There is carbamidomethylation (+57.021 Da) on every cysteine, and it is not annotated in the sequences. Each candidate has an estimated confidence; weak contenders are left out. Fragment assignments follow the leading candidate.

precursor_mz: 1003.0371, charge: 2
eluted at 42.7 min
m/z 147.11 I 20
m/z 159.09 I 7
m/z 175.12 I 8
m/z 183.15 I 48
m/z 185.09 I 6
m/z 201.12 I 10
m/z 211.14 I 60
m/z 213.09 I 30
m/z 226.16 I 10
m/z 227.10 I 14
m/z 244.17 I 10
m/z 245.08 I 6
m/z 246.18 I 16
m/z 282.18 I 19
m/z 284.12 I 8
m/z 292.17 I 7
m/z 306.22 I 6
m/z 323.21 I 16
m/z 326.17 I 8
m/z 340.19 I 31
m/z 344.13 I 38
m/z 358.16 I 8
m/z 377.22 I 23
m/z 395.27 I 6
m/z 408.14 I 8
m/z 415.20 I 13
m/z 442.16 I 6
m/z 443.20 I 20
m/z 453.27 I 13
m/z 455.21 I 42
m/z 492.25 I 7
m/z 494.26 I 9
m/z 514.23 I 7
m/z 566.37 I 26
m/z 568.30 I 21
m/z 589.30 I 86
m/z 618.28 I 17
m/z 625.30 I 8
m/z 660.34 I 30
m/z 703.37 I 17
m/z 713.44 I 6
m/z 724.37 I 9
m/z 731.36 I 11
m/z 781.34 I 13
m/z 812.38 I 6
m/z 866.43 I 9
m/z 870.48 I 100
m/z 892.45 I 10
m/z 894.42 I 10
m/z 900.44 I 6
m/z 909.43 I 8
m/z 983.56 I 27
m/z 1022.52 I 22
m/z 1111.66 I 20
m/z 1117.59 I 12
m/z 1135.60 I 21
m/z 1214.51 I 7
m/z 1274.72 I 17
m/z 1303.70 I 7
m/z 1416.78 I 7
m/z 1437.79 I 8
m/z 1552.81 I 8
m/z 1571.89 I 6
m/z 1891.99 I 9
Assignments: 147.11 -> y1, 246.18 -> y2, 377.22 -> y3, 492.25 -> y4, 589.30 -> y5, 660.34 -> y6, 870.48 -> y8, 983.56 -> y9, 1111.66 -> y10, 1274.72 -> y11, 1437.79 -> y12, 1552.81 -> y13, 1891.99 -> y16, 211.14 -> b2, 453.27 -> b4, 568.30 -> b5, 731.36 -> b6, 894.42 -> b7, 1022.52 -> b8, 1135.60 -> b9, 1416.78 -> b12, 306.22 -> b3-H2O, 1117.59 -> b9-H2O, 183.15 -> a2, 703.37 -> a6, 866.43 -> a7, 185.09 -> PD-CO internal, 213.09 -> PD internal, 245.08 -> ED internal, 282.18 -> PLA internal, 284.12 -> APD internal, 292.17 -> YK internal, 340.19 -> PLE internal, 344.13 -> PDM internal, 358.16 -> LED internal, 395.27 -> LPLA internal, 408.14 -> EDY internal, 442.16 -> DYY internal, 443.20 -> PDMV internal, 455.21 -> PLED internal, 494.26 -> PLAPD internal, 618.28 -> PLEDY internal, 625.30 -> PLAPDM internal, 781.34 -> PLEDYY internal
Candidate: LPLEDYYKLPLAPDMVK [0.99]
Modifications: none
Theoretical neutral mass: 2004.0642 Da
Precursor mass error: -2.3 ppm
Matched intensity: 83%

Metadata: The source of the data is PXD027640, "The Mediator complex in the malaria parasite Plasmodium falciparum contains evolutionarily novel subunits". The sample was obtained from Plasmodium falciparum 3D7. The sample: strain: 3D7; genotype: PfMed31 HA-tagged; treatment: bait: PfMed31-HA. The digest was prepared with trypsin. Which instrument? Q Exactive.